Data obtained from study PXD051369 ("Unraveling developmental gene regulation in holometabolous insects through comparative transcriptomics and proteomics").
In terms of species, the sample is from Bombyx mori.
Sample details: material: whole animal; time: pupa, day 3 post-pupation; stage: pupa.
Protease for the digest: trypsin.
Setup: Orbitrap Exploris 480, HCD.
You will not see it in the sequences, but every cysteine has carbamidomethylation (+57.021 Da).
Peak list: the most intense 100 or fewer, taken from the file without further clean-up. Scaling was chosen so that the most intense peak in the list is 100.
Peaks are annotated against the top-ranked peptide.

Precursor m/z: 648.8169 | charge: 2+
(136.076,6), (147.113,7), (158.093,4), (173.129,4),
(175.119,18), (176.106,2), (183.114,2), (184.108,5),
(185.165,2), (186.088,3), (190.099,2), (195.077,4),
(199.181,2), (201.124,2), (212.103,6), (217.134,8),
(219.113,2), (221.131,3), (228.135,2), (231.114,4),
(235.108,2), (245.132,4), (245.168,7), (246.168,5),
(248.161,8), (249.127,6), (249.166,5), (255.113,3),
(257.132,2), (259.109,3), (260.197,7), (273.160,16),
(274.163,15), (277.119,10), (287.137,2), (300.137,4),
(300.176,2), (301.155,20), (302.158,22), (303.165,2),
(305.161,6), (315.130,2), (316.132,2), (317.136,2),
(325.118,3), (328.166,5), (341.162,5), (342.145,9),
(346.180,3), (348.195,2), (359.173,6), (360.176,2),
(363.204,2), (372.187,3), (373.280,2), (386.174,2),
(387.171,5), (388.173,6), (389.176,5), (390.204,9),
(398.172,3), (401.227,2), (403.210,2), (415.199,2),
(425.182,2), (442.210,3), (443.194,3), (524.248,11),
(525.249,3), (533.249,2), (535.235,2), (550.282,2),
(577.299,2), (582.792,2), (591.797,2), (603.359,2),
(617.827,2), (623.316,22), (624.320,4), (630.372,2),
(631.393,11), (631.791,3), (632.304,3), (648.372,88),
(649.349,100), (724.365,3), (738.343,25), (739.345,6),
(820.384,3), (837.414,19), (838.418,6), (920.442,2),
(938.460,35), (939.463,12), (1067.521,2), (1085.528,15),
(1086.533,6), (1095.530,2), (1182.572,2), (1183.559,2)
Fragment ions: 175.119 y1 +R; 524.248 y4 +GYE; 623.316 y5 +V; 738.343 y6 +D; 837.414 y7 +V; 938.460 y8 +T; 1085.528 y9 +F; 1182.572 y10 +P; 591.797 y10++; 212.103 b2 +NP; 359.173 b3 +F; 158.093 y1-NH3; 287.137 y2-NH3; 820.384 y7-NH3; 920.442 y8-H2O; 1067.521 y9-H2O; 582.792 y10-H2O++; 195.077 b2-NH3; 341.162 b3-H2O; 342.145 b3-NH3; 442.210 b4-H2O; 443.194 b4-NH3; 184.108 a2; 173.129 internal TV-CO; 183.114 internal TV-H2O; 201.124 internal TV; 328.166 internal PFT-H2O; 346.180 internal PFT; 348.195 internal FTV; 136.076 imm. Y; 360.176 b3 13C; 525.249 y4 13C; 624.320 y5 13C; 739.345 y6 13C; 838.418 y7 13C; 939.463 y8 13C; 1086.533 y9 13C
Candidate: NPFTVDVGYER (99%)
Calculated monoisotopic mass: 1295.6146 Da
Precursor error: +3.6 ppm
Intensity explained: 37%
Backbone bonds with an ion: 8 of 10
Protein match: Actin-related protein 3 (A0A8R1WLE4)